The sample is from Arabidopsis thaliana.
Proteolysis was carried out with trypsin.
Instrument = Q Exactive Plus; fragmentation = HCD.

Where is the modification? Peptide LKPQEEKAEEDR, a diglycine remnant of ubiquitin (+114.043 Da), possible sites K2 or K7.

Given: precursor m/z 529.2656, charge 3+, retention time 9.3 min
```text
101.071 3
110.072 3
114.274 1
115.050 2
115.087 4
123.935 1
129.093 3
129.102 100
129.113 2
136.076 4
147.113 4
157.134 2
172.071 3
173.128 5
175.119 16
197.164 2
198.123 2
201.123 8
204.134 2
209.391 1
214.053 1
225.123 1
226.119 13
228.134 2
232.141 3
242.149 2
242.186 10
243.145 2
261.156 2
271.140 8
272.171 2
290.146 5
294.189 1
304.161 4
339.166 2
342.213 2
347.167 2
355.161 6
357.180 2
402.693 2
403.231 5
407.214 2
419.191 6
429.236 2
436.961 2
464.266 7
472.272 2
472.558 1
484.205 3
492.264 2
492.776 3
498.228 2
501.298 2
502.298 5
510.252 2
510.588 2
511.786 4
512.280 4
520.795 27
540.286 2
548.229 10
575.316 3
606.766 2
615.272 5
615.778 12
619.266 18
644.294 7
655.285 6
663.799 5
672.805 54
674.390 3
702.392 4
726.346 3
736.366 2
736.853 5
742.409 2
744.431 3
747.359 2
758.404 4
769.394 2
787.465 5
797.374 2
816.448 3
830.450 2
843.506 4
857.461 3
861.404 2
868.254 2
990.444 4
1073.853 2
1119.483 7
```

The modified residue is K7: LKPQEEK(+114.04)AEEDR. The modification must be on K7, not on K2, to fit b2 at 242.186, y10 2+ at 672.805 and y8 at 1119.483.

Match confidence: very high, 99%
Fragment matches: 672.81 y10 2+ | 619.27 y5 | 175.12 y1 | 242.19 b2 | 548.23 y4 | 1119.48 y8 | 419.19 y3 | 355.16 int PQE | 290.15 y2 | 736.85 y11 2+ | 615.27 y9-H2O 2+ | 663.80 y10-H2O 2+ | 990.44 y7 | 101.07 Q immonium | 484.21 int PQEE | 726.35 int PQEEK(+114.04) | 861.40 y6 | 797.37 int PQEEK(+114.04)A | 129.11 R immonium